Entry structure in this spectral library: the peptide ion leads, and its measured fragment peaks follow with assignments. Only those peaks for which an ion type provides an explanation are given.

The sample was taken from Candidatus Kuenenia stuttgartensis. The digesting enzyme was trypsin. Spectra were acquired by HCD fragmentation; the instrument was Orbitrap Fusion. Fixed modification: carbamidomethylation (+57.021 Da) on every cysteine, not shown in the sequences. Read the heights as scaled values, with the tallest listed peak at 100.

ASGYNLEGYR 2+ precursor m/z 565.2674
131.082: 17 [a2]
136.077: 43 [imm(Y)]
141.067: 7 [b2-H2O]
158.093: 4 [y1-NH3]
159.077: 20 [b2]
175.120: 20 [y1]
198.089: 19 [b3-H2O]
216.099: 5 [b3]
335.137: 6 [int GYN]
338.184: 4 [y2]
395.206: 50 [y3]
476.180: 6 [b5-NH3]
506.238: 6 [y4-H2O]
524.249: 69 [y4]
637.334: 54 [y5]
734.351: 14 [y6-NH3]
751.378: 100 [y6]
914.442: 23 [y7]
971.464: 69 [y8]
1058.497: 13 [y9]
Conf.: 99%

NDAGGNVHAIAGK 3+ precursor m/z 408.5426
129.103: 100 [y1-H2O]
130.087: 53 [y1-NH3]
147.114: 76 [y1]
186.125: 27 [y2-H2O]
202.083: 31 [a2]
204.135: 60 [y2]
213.052: 13 [b2-NH3]
229.094: 24 [int GGN]
230.078: 39 [b2]
244.094: 18 [int DAG]
275.173: 66 [y3]
298.681: 29 [y6 2+]
322.189: 19 [int HAI]
388.258: 28 [y4]
393.227: 14 [int HAIA]
433.748: 23 [y9 2+]
459.295: 59 [y5]
462.259: 31 [y10 2+]
596.355: 64 [y6]
695.423: 12 [y7]
Conf.: 99%